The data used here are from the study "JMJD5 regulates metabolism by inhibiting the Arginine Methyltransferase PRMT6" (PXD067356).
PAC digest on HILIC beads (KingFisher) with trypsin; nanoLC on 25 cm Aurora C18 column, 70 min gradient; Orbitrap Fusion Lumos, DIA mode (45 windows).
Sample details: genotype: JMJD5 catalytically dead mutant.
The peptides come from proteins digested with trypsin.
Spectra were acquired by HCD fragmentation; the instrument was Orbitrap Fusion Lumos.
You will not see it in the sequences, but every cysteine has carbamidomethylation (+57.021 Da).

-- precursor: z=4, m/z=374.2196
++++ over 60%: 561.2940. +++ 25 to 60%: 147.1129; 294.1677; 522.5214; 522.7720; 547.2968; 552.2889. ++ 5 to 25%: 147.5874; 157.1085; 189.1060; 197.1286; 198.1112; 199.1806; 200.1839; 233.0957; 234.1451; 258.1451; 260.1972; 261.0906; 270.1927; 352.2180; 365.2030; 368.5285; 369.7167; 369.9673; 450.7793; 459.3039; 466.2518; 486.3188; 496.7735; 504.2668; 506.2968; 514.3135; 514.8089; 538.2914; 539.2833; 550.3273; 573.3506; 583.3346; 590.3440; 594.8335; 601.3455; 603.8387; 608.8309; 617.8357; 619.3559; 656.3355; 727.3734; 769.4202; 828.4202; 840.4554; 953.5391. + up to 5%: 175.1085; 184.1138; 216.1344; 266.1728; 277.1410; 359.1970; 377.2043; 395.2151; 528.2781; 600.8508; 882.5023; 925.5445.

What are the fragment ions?
b9++ = 561.2940; y1+ = 147.1129; b9-H2O++ = 552.2889; b2+ = 294.1677; b2++ = 147.5874; b10++ = 617.8357; y9++ = 550.3273; precursor-H2O++++ = 369.7167; b3++ = 198.1112; y2+ = 260.1972; b10-H2O++ = 608.8309; y8++ = 514.8089; internal LR = 270.1927; b3-H2O++ = 189.1060; b8++ = 496.7735; precursor-H2O++++ isotope = 369.9673; y7++ = 450.7793; y8-NH3++ = 506.2968; b4+ = 466.2518; internal LREE = 528.2781; b3+ = 395.2151; y10++ = 600.8508; b2-NH3+ = 277.1410; a2+ = 266.1728; b3-H2O+ = 377.2043

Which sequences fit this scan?
RHTAQLREELLK
Probability: 99%

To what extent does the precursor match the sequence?
Calc. m/z 374.2191, error +1.3 ppm.

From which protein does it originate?
Dual E2 ubiquitin-conjugating enzyme/E3 ubiquitin-protein ligase BIRC6 (BIRC6, Q9NR09, Homo sapiens), residues 4799 to 4810; it is shared, with other genes numbering 1.

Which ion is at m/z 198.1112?
mz=198.1112; ion=b3++; description=the first 3 residues (RHT), charge 2+

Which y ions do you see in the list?
y1, y2, y7, y8, y9 and y10.